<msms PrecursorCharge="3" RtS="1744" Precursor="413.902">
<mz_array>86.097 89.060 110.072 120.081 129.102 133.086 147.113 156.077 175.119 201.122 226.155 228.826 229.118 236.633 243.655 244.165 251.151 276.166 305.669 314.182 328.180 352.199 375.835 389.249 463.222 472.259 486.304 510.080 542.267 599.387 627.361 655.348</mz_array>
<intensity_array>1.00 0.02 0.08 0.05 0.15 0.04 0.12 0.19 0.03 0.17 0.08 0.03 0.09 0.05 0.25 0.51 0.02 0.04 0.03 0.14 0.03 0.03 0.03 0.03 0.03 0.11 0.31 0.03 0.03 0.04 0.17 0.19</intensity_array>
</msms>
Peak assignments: L/I immonium 86.097; y(1)-H2O 129.102; y(1) 147.113; y(2)-H2O 226.155; y(4)++ 236.633; y(2) 244.165; b(6)++ 328.180; y(4) 472.259; b(5) 542.267; a(6) 627.361; b(6) 655.348
Top hit: AQREGLLPMPK
Confidence in the match: 99%
Share of listed intensity explained: 59%
Bond coverage: 5 of 10
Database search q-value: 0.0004

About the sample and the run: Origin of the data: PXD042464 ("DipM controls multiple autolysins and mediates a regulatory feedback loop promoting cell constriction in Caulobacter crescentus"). Derived from Caulobacter vibrioides. Sample details: strain: NA1000 derivative; material: cells; extract: anti-FLAG co-immunoprecipitation after formaldehyde crosslinking. Proteolysis was carried out with trypsin. Spectra from Q Exactive Plus, fragmentation method HCD.